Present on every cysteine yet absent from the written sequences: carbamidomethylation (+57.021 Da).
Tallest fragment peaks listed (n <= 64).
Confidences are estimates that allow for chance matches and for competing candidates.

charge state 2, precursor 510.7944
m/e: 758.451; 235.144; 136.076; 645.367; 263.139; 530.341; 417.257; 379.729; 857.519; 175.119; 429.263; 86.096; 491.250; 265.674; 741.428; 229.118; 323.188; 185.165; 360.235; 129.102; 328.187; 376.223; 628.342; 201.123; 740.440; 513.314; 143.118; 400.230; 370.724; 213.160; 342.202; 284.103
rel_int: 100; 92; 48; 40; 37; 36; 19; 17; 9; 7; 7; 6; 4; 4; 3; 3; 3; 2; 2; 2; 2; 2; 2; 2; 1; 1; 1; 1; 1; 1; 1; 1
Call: YVLDLGGKR
Posterior probability: 99%
Competing matches: none found
Modified residues: none; Elemental formula: C46H77N13O13; Explained intensity: 99%; Bond coverage: 7 of 8; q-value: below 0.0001
Fragment annotation:
86.096 → Imm-L/I
136.076 → Imm-Y
175.119 → y1
185.165 → int VL-CO
201.123 → int LD-CO
213.160 → int VL
229.118 → int LD
235.144 → a2
263.139 → b2
265.674 → y5(2+)
323.188 → y6(2+)
328.187 → int VLD
342.202 → int LDL
360.235 → y3
370.724 → y7-H2O(2+)
376.223 → b3
379.729 → y7(2+)
400.230 → y4-NH3
417.257 → y4
429.263 → y8(2+)
491.250 → b4
513.314 → y5-NH3
530.341 → y5
628.342 → y6-NH3
645.367 → y6
740.440 → y7-H2O
741.428 → y7-NH3
758.451 → y7
857.519 → y8

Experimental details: The biological material was derived from Prevotella intermedia ATCC 25611 = DSM 20706. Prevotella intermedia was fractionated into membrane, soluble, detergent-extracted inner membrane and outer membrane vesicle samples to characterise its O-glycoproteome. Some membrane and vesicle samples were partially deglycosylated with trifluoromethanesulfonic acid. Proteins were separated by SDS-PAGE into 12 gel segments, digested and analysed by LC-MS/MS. The proteins were cleaved with trypsin. Run on Orbitrap Fusion Lumos.